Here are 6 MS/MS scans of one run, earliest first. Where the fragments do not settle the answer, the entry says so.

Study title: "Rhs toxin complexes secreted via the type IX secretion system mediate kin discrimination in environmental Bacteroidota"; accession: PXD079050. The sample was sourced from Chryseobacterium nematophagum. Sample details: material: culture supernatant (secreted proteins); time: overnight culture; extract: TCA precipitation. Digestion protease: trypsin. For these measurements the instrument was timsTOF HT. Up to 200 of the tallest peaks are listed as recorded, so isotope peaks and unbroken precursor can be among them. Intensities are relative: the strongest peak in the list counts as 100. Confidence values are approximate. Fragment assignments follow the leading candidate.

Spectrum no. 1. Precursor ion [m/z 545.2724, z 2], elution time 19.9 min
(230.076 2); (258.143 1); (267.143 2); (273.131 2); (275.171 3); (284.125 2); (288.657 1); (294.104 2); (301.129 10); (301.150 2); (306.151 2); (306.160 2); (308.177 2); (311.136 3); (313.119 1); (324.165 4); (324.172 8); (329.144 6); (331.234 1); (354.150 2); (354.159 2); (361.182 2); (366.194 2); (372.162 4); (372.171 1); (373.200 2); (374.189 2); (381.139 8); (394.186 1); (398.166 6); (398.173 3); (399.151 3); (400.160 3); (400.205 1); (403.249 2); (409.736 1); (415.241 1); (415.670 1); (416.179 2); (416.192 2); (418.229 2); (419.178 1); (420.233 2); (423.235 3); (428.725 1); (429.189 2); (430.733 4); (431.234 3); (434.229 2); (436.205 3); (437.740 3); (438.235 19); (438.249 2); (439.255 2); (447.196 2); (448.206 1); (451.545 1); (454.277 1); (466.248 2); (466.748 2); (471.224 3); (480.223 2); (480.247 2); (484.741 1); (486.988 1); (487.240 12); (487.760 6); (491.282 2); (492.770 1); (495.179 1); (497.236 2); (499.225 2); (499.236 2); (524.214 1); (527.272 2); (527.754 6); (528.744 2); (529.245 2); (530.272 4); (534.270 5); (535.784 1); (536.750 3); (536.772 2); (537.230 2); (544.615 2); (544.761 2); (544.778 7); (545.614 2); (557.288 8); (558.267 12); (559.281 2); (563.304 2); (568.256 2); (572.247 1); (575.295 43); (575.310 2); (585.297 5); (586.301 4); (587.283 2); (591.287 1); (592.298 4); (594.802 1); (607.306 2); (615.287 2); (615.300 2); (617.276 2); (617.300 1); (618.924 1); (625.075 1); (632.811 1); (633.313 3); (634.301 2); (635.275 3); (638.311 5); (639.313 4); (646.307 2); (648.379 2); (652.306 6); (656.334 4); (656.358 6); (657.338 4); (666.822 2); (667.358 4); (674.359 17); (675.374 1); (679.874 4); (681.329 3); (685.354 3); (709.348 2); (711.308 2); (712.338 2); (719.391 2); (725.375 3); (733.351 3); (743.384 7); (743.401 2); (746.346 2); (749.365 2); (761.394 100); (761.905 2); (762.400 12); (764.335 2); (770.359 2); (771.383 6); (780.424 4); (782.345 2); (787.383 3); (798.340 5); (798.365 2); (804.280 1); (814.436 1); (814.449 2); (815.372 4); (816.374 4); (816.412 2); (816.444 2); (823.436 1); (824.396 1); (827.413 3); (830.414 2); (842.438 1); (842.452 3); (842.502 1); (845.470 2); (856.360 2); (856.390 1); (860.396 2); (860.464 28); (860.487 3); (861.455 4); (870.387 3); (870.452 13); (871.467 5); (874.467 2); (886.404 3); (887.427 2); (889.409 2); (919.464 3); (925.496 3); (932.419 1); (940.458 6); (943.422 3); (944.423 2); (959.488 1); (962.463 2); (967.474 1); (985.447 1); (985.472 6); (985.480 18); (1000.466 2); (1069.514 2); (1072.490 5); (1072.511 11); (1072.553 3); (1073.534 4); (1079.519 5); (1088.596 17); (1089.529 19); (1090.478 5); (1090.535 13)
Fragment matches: -
Proposed sequence: unknown

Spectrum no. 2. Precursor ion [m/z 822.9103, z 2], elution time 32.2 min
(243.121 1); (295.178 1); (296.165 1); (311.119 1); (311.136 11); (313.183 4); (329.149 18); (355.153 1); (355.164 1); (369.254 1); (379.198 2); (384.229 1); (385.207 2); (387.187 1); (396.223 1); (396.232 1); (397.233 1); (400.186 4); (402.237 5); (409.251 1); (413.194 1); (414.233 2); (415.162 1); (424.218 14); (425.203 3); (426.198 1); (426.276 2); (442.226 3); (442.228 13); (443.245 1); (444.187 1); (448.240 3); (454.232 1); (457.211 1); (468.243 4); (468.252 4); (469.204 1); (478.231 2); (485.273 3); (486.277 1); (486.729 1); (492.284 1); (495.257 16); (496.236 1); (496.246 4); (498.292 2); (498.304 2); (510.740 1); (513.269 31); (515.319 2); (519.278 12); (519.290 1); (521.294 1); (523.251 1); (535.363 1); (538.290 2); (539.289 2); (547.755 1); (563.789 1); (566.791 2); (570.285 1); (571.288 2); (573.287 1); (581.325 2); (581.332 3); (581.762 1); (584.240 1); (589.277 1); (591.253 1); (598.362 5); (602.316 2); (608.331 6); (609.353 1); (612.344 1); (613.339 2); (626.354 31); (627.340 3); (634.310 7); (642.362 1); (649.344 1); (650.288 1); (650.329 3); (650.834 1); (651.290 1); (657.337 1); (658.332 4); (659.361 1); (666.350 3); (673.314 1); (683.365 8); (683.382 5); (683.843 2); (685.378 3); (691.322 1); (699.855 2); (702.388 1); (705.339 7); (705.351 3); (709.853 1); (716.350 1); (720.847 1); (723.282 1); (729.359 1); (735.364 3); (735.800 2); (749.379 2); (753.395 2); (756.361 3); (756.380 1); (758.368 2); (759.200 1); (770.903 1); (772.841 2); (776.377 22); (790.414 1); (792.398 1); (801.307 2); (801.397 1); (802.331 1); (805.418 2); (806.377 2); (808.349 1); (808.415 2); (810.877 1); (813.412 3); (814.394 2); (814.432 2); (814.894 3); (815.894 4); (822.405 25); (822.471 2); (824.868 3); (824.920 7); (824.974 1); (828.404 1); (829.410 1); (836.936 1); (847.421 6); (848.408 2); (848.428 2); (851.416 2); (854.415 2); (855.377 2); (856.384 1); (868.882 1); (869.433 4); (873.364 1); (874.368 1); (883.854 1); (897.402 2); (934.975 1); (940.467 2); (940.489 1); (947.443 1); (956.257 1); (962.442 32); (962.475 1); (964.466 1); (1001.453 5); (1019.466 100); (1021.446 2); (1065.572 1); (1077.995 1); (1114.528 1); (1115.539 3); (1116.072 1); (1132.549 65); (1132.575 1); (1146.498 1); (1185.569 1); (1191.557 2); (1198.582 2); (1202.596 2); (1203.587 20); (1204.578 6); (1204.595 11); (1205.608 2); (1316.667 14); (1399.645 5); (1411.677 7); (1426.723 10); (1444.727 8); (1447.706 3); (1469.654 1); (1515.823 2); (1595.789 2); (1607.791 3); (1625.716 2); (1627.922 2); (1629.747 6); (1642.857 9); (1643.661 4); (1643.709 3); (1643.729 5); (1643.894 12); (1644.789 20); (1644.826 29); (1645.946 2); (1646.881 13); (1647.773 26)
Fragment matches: -
Proposed sequence: none found

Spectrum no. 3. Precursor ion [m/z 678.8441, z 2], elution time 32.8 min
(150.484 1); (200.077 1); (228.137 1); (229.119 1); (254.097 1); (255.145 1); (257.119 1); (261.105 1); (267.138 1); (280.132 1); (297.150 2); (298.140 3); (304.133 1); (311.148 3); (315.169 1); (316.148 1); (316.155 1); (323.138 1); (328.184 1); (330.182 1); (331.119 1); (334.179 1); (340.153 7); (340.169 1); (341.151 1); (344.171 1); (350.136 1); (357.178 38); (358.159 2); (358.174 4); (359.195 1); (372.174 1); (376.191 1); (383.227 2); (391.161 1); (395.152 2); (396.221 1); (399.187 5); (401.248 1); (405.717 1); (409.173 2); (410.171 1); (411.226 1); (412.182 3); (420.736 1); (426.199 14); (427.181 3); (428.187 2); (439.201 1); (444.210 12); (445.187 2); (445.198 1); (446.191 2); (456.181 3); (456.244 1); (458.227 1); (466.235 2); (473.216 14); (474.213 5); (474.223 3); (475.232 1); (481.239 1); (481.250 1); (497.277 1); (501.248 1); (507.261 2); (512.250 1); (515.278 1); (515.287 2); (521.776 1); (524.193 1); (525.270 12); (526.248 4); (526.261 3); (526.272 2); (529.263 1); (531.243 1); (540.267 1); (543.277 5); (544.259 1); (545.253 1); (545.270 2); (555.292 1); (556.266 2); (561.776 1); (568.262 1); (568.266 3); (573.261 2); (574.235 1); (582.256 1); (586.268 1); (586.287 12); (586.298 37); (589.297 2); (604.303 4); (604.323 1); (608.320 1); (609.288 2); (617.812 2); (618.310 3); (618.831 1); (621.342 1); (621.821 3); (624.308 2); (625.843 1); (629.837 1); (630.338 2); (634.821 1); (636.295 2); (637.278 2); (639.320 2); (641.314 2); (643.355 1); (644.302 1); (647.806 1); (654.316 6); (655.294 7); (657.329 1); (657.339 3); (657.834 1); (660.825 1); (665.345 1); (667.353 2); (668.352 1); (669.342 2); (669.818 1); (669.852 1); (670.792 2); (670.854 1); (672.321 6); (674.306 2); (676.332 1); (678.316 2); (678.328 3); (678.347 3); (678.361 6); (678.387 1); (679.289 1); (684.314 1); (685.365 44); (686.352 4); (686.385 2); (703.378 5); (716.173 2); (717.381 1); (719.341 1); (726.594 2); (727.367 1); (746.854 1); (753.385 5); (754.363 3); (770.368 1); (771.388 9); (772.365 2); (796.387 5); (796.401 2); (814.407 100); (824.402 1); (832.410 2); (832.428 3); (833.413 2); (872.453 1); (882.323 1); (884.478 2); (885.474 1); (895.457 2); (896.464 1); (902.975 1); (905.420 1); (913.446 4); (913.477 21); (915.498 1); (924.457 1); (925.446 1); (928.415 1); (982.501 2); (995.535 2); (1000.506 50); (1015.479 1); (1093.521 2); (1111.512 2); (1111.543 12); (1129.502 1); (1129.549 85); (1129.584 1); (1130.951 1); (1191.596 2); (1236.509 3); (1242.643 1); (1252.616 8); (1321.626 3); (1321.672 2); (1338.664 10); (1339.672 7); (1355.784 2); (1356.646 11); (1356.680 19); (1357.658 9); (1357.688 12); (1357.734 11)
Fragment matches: -
Proposed sequence: unassigned

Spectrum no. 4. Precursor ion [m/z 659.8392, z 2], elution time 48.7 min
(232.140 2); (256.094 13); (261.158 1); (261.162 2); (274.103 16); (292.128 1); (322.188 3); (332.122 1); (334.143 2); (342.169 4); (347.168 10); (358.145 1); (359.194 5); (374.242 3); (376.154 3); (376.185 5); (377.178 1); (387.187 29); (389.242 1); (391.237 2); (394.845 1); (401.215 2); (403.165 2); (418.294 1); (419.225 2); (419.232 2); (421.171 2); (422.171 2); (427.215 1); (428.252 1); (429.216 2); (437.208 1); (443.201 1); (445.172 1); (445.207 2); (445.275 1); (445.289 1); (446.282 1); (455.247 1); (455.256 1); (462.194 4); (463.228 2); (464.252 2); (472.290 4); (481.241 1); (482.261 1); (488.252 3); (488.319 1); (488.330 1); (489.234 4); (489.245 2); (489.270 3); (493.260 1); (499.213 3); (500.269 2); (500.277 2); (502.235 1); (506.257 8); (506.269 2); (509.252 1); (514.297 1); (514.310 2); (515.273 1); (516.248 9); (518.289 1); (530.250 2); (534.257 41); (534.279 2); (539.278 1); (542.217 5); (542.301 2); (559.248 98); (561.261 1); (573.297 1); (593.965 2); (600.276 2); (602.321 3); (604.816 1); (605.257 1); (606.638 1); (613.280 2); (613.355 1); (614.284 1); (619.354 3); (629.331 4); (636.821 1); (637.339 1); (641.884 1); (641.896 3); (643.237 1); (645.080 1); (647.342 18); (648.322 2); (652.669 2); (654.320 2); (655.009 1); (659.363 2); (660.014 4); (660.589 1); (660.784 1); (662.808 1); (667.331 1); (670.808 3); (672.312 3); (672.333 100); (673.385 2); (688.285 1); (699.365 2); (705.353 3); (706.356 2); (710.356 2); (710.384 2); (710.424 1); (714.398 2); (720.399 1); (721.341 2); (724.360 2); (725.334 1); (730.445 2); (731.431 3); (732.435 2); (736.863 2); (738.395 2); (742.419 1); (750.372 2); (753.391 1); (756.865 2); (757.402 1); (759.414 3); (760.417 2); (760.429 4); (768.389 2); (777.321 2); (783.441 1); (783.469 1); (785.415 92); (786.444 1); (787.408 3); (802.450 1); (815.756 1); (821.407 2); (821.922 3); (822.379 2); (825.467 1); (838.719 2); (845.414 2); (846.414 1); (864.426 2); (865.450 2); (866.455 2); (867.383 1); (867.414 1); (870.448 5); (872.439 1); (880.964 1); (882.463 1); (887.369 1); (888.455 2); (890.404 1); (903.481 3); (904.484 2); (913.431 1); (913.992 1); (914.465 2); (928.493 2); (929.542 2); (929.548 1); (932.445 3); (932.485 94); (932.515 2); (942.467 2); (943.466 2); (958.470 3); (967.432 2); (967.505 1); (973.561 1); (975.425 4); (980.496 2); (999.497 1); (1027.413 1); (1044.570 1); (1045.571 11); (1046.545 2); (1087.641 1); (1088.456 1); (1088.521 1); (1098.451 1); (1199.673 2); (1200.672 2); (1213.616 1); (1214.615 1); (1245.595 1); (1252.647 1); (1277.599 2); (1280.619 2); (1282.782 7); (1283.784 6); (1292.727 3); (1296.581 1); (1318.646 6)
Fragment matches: -
Proposed sequence: unidentified

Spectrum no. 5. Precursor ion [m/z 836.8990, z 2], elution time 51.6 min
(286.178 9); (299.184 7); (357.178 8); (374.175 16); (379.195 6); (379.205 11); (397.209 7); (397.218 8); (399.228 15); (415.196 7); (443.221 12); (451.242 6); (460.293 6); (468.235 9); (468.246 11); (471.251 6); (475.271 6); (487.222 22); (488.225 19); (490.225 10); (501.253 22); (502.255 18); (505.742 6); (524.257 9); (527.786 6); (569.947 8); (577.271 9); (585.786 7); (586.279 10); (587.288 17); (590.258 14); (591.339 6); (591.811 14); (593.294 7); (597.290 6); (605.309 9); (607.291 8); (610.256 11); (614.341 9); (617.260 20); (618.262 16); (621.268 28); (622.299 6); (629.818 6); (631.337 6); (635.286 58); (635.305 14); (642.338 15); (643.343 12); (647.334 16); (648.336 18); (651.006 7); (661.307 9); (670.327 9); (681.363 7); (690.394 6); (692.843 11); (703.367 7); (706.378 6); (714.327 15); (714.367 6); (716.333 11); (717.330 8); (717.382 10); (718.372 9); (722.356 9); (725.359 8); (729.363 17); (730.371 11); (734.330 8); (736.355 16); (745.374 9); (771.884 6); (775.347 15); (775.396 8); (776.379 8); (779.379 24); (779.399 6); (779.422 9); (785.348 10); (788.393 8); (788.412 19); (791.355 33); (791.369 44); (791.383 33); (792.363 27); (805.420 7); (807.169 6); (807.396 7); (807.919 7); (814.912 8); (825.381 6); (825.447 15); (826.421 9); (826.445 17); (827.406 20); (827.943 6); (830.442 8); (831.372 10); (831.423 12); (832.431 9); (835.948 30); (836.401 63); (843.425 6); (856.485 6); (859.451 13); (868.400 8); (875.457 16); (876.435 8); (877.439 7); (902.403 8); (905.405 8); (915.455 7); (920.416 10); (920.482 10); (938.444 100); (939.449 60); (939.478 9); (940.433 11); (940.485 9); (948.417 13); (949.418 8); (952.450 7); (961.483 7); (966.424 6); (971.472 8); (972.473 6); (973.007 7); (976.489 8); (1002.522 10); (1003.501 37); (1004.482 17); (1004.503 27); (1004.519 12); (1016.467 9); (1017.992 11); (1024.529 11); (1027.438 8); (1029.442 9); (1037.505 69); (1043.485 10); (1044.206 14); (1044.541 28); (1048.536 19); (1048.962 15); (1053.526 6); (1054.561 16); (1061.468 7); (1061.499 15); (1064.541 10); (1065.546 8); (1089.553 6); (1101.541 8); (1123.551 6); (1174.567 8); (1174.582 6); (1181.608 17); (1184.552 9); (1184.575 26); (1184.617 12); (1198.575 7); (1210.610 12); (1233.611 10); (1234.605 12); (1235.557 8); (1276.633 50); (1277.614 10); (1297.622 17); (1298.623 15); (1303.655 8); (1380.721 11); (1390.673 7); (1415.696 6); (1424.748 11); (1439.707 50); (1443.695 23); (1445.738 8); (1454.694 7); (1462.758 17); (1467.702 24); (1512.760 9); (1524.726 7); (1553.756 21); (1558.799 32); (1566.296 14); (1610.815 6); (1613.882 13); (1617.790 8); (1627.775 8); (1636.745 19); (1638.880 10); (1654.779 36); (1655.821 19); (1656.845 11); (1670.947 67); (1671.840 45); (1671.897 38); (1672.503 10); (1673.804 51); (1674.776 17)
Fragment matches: -
Proposed sequence: no peptide assigned

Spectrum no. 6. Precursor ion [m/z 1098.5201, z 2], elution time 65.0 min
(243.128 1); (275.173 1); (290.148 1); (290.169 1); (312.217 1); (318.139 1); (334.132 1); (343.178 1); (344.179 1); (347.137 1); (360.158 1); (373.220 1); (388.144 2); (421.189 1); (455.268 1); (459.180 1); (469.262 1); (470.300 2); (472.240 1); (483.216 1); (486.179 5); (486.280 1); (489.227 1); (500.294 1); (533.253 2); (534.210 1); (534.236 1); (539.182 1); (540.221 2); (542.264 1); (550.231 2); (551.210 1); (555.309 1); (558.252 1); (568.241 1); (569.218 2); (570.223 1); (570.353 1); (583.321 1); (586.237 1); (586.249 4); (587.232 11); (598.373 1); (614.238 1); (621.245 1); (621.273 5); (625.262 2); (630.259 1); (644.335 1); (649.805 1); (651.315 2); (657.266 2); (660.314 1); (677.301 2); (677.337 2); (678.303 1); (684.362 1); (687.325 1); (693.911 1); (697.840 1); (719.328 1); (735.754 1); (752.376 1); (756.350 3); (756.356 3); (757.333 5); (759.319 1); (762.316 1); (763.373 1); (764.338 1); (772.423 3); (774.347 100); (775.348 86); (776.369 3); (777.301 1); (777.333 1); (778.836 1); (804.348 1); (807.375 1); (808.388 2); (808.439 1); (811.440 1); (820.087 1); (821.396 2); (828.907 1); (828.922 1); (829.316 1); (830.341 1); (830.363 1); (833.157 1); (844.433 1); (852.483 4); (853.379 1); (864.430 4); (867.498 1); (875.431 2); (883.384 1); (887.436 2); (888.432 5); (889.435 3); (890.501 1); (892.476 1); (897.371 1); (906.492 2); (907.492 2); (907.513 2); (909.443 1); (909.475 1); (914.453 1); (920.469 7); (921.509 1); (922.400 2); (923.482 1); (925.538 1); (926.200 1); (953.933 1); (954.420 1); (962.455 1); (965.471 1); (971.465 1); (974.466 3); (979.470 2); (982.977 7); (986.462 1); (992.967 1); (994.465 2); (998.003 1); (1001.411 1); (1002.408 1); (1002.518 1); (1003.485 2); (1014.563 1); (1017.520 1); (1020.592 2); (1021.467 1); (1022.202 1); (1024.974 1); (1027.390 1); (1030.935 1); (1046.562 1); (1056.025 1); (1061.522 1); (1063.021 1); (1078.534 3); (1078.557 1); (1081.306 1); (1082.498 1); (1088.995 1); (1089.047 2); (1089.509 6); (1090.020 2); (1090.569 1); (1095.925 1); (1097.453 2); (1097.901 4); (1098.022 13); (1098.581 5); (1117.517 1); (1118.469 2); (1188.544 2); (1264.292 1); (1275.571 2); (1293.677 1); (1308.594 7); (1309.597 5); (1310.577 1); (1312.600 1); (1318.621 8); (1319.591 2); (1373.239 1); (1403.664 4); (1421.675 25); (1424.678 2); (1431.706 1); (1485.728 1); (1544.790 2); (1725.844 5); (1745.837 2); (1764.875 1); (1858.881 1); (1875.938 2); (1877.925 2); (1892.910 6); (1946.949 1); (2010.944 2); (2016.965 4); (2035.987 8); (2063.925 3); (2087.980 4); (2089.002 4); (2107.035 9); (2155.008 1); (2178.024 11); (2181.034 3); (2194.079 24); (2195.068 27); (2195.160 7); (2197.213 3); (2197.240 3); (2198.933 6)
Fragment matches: -
Proposed sequence: unidentified